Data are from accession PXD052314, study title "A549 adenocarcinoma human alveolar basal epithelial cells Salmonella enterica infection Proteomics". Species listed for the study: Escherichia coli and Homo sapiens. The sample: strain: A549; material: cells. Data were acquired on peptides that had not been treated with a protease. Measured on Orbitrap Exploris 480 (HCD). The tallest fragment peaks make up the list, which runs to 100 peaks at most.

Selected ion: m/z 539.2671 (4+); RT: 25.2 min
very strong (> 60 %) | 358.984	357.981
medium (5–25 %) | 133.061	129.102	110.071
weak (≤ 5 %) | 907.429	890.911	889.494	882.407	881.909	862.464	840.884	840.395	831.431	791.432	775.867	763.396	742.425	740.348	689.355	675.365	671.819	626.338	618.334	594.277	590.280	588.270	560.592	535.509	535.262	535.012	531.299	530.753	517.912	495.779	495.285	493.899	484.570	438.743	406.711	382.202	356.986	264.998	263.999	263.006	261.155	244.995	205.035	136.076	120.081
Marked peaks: 133.061 [y1 +N] | 261.155 [y2 +K] | 675.365 [y6] | 531.299 [b4] | 618.334 [b5 +S] | 406.711 [b7++ +HG] | 590.280 [b10++ +THE] | 671.819 [b11++ +Y] | 740.348 [b12++ +H] | 493.899 [b12+++] | 775.867 [b13++ +A] | 840.395 [b14++ +E] | 560.592 [b14+++] | 890.911 [b15++ +T] | 594.277 [b15+++] | 881.909 [b15-H2O++] | 882.407 [b15-NH3++] | 535.012 [p-NH3++++] | 110.071 [H immonium] | 120.081 [F immonium] | 136.076 [Y immonium] | 535.262 [p-NH3++++ M+1] | 535.509 [p-NH3++++ M+2]
Rank 1: RLNFSHGTHEYHAETIKN, secure, 99%
Modified residues: none
Monoisotopic mass: 2153.0402 Da
Mass error: -0.4 ppm
Backbone bonds with an ion: 11 of 17
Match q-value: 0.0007
Species: Homo sapiens
Observed mass: 2153.039 Da